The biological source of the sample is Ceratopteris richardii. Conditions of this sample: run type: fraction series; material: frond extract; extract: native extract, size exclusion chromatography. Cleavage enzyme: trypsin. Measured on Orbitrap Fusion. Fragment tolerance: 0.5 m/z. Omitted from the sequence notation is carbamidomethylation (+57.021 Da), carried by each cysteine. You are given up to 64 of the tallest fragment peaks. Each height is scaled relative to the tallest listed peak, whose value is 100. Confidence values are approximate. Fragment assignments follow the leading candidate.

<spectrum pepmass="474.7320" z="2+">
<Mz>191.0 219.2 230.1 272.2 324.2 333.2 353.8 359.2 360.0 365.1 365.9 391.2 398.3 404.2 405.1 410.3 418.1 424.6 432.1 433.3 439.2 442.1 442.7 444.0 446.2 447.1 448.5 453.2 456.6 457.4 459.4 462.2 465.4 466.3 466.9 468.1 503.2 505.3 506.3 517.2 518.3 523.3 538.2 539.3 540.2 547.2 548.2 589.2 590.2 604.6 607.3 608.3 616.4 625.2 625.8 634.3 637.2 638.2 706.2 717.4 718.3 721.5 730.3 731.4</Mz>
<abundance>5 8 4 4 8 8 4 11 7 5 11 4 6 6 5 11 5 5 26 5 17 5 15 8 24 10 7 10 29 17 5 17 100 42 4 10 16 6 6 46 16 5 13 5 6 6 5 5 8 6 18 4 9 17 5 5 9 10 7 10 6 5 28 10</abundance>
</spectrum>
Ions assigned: y(2) +PR (272.2), y(3) +S (359.2), y(4) +S (446.2), y(5) +A (517.2), y(6) +V (616.4), y(7) +N (730.3), y(7)²⁺ (365.9), b(2) +SM (219.2), b(4) +NV (432.1), b(5) +A (503.2), b(6) +S (590.2), a(2) (191.0), a(4) (404.2), parent-H2O²⁺ (465.4), b(4) iso1 (433.3), y(4) iso1 (447.1), y(5) iso1 (518.3), y(7) iso1 (731.4)
Possible sequences:
1. SMNVASSPR: 99%
Calculated mass: 947.4495 Da; Error: -0.0 ppm; Explained intensity: 45%; Bonds covered: 6 of 8; Protein: Uncharacterized protein (KP509_34G002100, A0A8T2QI53); Protein positions: 403-411; Taxon: Ceratopteris richardii; Order not shown by the fragments: S1-M2, P8-R9